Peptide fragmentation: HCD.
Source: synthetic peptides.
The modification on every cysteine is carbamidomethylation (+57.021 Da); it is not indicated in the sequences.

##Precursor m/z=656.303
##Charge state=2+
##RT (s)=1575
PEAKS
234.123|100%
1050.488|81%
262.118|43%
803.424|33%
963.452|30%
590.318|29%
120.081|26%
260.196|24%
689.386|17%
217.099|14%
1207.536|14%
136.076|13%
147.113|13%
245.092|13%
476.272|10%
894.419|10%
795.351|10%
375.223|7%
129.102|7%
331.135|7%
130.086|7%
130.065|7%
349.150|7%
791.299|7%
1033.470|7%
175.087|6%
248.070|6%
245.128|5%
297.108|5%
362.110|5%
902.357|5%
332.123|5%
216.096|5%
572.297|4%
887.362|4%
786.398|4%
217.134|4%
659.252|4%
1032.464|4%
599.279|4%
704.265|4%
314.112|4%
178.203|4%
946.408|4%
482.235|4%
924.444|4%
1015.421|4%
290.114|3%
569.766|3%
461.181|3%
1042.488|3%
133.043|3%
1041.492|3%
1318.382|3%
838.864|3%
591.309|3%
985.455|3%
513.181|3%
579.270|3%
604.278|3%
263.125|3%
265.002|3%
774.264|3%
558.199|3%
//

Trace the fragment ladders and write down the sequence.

At charge 2+, a precursor m/z of 656.303 gives a neutral mass of 1310.591 Da.

Here is the y series, read from the C-terminus and starting from water plus a proton (19.018):
y1 147.113: +128.095 = K
y2 260.196: +113.083 = L/I
y3 375.223: +115.027 = D
y4 476.272: +101.049 = T
y5 590.318: +114.046 = N
y6 689.386: +99.068 = V
y7 803.424: +114.038 = N
y8 963.452: +160.028 = C(+57.02)
y9 1050.488: +87.036 = S
How far from the last y ion to MH+? 261.11 = maybe F + N; order not shown

b ladder, starting at 1.007 for a proton, read from the N-terminus:
b2 262.118: +261.111 = maybe F + N; order not shown
b3 349.150: +87.032 = S

That gives [gap 261.111]SCNVNTDLK; these steps do not settle the rest. Each L may be isoleucine.

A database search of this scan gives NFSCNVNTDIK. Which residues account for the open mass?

NF weighs 261.111, for the gap of 261.111.
Peptide mass: 1310.593 Da (calculated).

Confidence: high
Annotation: 120.081 [imm(F)] | 129.102 [y1-18] | 130.086 [y1-17] | 133.043 [imm(C(cam))] | 147.113 [y1] | 216.096 [int. NT] | 234.123 [a2] | 245.092 [b2-17] | 248.070 [int. SC] | 260.196 [y2] | 262.118 [b2] | 331.135 [b3-18] | 332.123 [b3-17] | 349.150 [b3] | 362.110 [int. SCN] | 375.223 [y3] | 461.181 [int. SCNV] | 476.272 [y4] | 482.235 [y8^2] | 572.297 [y5-18] | 590.318 [y5] | 599.279 [y10^2] | 689.386 [y6] | 786.398 [y7-17] | 803.424 [y7] | 963.452 [y8] | 1033.470 [y9-17] | 1050.488 [y9]